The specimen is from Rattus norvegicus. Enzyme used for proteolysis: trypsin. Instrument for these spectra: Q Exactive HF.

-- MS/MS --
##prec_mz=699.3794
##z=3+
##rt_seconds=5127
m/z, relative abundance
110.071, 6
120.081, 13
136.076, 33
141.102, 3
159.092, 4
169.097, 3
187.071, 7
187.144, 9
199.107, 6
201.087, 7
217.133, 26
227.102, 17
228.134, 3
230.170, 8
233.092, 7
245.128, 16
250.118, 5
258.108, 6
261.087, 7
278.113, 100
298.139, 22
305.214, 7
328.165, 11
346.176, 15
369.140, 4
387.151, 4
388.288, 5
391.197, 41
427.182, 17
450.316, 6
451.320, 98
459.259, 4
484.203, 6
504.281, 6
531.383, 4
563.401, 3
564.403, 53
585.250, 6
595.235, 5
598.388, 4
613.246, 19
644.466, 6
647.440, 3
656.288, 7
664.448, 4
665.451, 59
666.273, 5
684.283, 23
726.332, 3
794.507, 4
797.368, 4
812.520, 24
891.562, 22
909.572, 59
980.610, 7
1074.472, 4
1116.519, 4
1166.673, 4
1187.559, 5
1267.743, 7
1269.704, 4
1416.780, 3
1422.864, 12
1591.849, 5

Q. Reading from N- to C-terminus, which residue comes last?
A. Lysine (K)

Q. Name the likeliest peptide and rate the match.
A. YNILPEAEGEAPFTLK(tmtpro)
Conf.: very strong
Alternative assignments: none close

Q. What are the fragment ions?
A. 278.113 is b2; 451.320 is y1; 665.451 is y3; 909.572 is y5; 564.403 is y2; 391.197 is b3; 136.076 is imm. Y; 217.133 is int. PF-CO; 812.520 is y4; 891.562 is y5-H2O; 298.139 is int. PEA; 613.246 is int. PEAEGE; 227.102 is int. PE; 427.182 is int. PEAE; 245.128 is int. PF; 346.176 is int. PFT; 120.081 is imm. F; 328.165 is int. PFT-H2O; 305.214 is intact tag; 261.087 is b2-NH3; 980.610 is y6; 187.071 is int. EG; 201.087 is int. EA; 199.107 is int. PE-CO; 258.108 is int. AEG; 484.203 is int. PEAEG; 504.281 is b4; 1187.559 is b11; 250.118 is a2; 1166.673 is y8; 459.259 is int. PFTL; 794.507 is y4-H2O; 387.151 is int. EAEG; 1116.519 is b10; 647.440 is y3-H2O; 228.134 is int. NI; 169.097 is int. AP; 141.102 is int. AP-CO